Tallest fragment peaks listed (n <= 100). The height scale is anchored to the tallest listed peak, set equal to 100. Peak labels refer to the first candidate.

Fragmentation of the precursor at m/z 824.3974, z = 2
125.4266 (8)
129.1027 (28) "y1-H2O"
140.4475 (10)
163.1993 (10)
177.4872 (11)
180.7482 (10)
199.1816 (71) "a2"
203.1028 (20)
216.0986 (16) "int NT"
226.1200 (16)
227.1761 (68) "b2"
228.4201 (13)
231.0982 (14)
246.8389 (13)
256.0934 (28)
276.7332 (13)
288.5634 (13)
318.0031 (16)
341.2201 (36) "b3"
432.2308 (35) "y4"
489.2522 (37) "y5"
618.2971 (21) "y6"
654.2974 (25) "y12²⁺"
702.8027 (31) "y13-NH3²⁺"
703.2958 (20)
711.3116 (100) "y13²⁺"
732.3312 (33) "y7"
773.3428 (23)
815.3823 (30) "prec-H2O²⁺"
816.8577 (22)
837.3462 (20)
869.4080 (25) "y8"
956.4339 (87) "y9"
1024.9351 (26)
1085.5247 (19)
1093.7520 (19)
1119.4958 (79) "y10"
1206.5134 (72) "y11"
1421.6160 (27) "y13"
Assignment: LLNTSYSHNEGPGMK (99%)
PTMs: none; Chemical formula: C70H110N20O24S; Theoretical neutral mass: 1646.7723 Da; Explained intensity: 70%; Backbone bonds with an ion: 10 of 14; Protein: Leucine-rich repeats and immunoglobulin-like domains protein 3 (LRIG3, Q6UXM1); Species: Homo sapiens; Order not shown by the fragments: P12-K15

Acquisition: The sample was prepared from Homo sapiens. The digest was prepared with trypsin. Precursor fragmentation: HCD.